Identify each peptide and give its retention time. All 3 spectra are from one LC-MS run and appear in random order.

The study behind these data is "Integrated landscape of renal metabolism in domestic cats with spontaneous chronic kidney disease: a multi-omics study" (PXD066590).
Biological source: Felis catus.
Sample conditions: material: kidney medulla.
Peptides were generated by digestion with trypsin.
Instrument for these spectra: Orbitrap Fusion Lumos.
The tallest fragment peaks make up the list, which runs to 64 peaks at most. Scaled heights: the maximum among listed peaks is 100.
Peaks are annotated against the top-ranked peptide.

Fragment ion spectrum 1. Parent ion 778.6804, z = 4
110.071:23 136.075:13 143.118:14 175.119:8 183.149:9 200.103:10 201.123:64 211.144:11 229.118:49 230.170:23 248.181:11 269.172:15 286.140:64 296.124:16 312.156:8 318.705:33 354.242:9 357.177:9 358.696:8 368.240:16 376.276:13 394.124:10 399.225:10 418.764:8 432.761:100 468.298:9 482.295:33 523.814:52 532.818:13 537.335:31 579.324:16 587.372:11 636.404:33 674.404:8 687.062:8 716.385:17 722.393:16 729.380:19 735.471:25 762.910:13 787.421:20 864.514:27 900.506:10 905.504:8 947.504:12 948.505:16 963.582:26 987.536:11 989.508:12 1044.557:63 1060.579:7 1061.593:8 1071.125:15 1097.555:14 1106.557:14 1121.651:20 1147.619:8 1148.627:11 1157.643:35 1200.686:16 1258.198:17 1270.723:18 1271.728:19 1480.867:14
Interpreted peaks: immonium H at 110.071, immonium Y at 136.075, y1+ at 175.119, a2+ at 201.123, b2+ at 229.118, intact tag at 230.170, b3+ at 286.140, y5++ at 358.696, b4+ at 399.225, y4+ at 579.324, int. TNTK[TMT6plex] at 674.404, y5+ at 716.385, y6+ at 787.421, y7+ at 900.506, y8+ at 987.536, y9+ at 1044.557, y10+ at 1157.643, b23-H2O++ at 1258.198, y11+ at 1270.723, y11+ isotope at 1271.728, y13+ at 1480.867
Potential peptides:
1) DLGLAQDSATNTK[TMT6plex]SPILLGSLAHQIYR: secure
Retention time: 127.9 min

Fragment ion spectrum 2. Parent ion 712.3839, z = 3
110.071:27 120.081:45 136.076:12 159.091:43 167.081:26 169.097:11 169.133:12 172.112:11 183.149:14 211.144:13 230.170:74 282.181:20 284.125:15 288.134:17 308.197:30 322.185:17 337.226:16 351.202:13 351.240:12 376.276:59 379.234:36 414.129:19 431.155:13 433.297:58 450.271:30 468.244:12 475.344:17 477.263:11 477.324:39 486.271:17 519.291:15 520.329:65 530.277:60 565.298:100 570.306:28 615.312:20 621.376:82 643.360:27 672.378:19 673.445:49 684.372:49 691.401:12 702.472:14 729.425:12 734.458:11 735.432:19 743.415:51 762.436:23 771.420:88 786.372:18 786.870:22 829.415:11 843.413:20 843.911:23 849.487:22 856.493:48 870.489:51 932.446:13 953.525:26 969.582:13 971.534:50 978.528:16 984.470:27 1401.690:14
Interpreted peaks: immonium W at 159.091, intact tag at 230.170, y1+ at 376.276, int. WED at 431.155, y2+ at 433.297, y3+ at 520.329, b3+ at 530.277, y4+ at 621.376, b4+ at 643.360, y5+ at 734.458, b5+ at 771.420, y6+ at 849.487, b6+ at 870.489, b7-H2O+ at 953.525, b7+ at 971.534, y7+ at 978.528, b10+ at 1401.690
Potential peptides:
1) [TMT6plex]-DGQLQVTWEDLTSGK[TMT6plex]: secure
Retention time: 137.7 min

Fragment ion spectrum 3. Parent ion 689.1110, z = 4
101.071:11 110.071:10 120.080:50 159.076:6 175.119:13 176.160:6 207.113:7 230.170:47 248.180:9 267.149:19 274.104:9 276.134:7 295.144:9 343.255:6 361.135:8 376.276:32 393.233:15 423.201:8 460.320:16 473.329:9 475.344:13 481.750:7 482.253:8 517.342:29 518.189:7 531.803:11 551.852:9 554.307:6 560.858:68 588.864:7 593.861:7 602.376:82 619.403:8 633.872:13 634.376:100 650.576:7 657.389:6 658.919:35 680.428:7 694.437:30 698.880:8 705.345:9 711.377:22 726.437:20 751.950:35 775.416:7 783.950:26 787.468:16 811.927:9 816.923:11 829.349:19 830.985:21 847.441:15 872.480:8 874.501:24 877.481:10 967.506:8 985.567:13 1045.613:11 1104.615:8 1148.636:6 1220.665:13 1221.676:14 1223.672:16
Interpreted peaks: immonium Q at 101.071, immonium F at 120.080, intact tag at 230.170, a2+ at 267.149, int. SAD at 274.104, b2+ at 295.144, int. SSAD at 361.135, y1+ at 376.276, b3+ at 423.201, y4++ at 460.320, y2+ at 475.344, y5++ at 517.342, y6-H2O++ at 551.852, y6++ at 560.858, y7-CH4SO++ at 602.376, y7++ at 634.376, y9-CH4SO++ at 694.437, y9++ at 726.437, y10-CH4SO++ at 751.950, y10++ at 783.950, b7+ at 829.349
Potential peptides:
1) FFQSFGDLSSADAIM[Oxidation]SNSK[TMT6plex]VK[TMT6plex]: secure
Retention time: 112.8 min